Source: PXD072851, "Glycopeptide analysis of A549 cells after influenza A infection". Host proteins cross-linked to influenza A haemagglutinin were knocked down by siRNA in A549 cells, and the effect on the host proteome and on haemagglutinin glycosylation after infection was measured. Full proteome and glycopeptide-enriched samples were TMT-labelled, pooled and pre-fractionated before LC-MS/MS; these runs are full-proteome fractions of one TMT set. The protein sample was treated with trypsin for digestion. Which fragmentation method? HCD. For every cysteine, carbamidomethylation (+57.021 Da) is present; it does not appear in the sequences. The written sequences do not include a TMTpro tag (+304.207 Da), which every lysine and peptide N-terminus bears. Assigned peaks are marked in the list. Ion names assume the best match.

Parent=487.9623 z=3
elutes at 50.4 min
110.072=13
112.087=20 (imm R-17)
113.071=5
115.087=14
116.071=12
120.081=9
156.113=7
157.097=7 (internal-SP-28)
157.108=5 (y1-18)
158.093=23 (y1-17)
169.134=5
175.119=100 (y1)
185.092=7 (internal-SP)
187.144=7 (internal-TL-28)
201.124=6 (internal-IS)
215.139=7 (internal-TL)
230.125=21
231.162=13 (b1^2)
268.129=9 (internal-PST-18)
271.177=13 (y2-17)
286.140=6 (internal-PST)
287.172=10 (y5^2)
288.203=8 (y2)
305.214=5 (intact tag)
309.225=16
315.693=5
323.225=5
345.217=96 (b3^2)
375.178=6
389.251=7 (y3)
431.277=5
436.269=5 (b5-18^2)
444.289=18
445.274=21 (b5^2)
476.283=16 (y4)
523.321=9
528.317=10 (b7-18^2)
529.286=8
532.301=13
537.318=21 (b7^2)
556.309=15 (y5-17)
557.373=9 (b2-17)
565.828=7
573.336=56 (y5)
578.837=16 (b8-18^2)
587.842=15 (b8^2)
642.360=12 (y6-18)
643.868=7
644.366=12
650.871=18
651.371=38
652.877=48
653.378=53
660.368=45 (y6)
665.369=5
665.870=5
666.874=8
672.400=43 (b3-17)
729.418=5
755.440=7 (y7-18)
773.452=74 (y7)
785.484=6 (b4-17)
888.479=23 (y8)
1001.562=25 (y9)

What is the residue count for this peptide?
The peptide has 10 residues.

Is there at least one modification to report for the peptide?
The answer is no.

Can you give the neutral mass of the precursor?
Multiplying (m/z − 1.00728) by 3 gives a neutral mass of 1460.865 Da.

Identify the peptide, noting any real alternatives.
RIDISPSTLR (99%)

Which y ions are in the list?
y1, y2, y3, y4, y5, y6, y7, y8 and y9.

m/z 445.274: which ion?
The ion observed at m/z 445.274 is b5^2. It represents the first 5 residues (RIDIS), charge 2+.